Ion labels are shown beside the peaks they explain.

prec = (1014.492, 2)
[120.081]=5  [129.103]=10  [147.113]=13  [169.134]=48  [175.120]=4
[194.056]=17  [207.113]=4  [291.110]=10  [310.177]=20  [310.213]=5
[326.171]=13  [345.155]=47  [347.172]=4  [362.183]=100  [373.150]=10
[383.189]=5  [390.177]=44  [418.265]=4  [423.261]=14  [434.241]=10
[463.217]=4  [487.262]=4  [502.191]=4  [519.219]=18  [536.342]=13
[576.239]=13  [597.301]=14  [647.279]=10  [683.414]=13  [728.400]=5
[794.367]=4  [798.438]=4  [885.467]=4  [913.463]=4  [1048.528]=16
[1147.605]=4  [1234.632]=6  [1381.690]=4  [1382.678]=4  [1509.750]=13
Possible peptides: none found
Observed mass: 2026.969 Da

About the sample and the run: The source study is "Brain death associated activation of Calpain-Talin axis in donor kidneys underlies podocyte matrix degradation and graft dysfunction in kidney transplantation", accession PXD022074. The sample is from Homo sapiens. Sample details: run type: fraction series; material: kidney cortex biopsy, pooled; fraction: gel slice 19. Peptides were produced with trypsin as the protease. The data come from Q Exactive HF.